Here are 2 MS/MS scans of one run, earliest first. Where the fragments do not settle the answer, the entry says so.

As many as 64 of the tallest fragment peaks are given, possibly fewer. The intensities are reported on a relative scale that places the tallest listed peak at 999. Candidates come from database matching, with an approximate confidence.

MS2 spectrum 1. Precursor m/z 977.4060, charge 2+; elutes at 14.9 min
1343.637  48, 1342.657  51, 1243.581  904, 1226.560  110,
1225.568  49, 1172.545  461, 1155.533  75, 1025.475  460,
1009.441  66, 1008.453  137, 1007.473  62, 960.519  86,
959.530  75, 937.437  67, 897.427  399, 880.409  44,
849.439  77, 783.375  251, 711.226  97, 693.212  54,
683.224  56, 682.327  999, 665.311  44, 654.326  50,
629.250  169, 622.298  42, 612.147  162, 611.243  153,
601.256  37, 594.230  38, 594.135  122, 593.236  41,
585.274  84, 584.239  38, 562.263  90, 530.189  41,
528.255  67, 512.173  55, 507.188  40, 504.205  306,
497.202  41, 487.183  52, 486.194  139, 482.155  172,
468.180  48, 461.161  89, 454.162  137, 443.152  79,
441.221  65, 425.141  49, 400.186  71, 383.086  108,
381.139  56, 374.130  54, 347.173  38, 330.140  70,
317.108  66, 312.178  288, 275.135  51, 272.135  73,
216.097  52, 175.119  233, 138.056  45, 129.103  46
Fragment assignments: y6 = 682.327 | y11 = 1243.581 | y10 = 1172.545 | y9 = 1025.475 | y2 = 312.178 | y7 = 783.375 | y1 = 175.119 | y9-NH3 = 1008.453 | y11-NH3 = 1226.560 | int SGSC[+47.9847] = 383.086 | b8 = 711.226 | b6 = 461.161 | y5 = 585.274 | b6-H2O = 443.152 | y4 = 528.255 | b4 = 317.108 | y3 = 441.221 | y9-H2O = 1007.473 | b5 = 374.130 | b8-H2O = 693.212 | int NT = 216.097 | y12 = 1342.657 | y11-H2O = 1225.568 | y11²⁺ = 622.298 | int AFQ = 347.173
Proposed sequence: GGDSGSC[+47.9847]VAFQNTPGSEHR (confidence 0.40)

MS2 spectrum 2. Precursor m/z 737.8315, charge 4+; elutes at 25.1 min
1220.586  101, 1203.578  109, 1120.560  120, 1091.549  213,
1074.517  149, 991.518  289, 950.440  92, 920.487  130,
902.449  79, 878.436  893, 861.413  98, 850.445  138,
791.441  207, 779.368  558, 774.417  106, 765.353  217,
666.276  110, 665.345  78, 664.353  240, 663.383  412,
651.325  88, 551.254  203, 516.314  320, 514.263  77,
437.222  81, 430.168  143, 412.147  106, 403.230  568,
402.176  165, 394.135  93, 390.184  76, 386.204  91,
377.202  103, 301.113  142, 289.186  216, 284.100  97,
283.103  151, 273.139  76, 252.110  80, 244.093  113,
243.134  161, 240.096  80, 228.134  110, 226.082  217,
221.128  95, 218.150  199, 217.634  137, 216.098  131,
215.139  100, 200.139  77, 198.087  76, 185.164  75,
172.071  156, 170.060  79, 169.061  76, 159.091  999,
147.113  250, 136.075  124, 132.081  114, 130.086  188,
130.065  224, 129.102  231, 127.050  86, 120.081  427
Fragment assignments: immonium W = 159.091 | immonium F = 120.081 | y1 = 147.113 | y1-H2O = 129.102 | y6 = 765.353 | b2-H2O = 226.082 | y1-NH3 = 130.086 | a3 = 402.176 | y18²⁺ = 1074.517 | b3 = 430.168 | a2 = 216.098 | b2 = 244.093 | y3 = 377.202 | y16²⁺ = 950.440 | y5 = 651.325 | y4 = 514.263
Proposed sequence: [+42.0106]-SNWEAGNTFTC[+58.0055]SVLHEGLHNHHTEK (confidence 0.40)

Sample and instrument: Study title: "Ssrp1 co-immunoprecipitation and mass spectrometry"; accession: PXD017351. The sample derives from Mus musculus. The study asks how the histone H2A/H2B chaperone FACT silences endogenous retroviruses in mouse embryonic stem cells. To find Ssrp1 interaction partners, HA-tagged Ssrp1 was immunoprecipitated from mouse embryonic stem cells and compared with cells expressing the HA tag alone. Anti-HA magnetic bead immunoprecipitation from cell lysates, SDS elution, SDS-PAGE, digestion and labelling; EASY-nLC 1200 coupled to Q Exactive HF-X; searched with Proteome Discoverer 2.2. Experimental condition: strain: E14 embryonic stem cells; material: cells; treatment: control: 3HA tag only (empty pCAG-3HA); extract: anti-HA immunoprecipitation. Protease: trypsin. Fragmentation was done with HCD.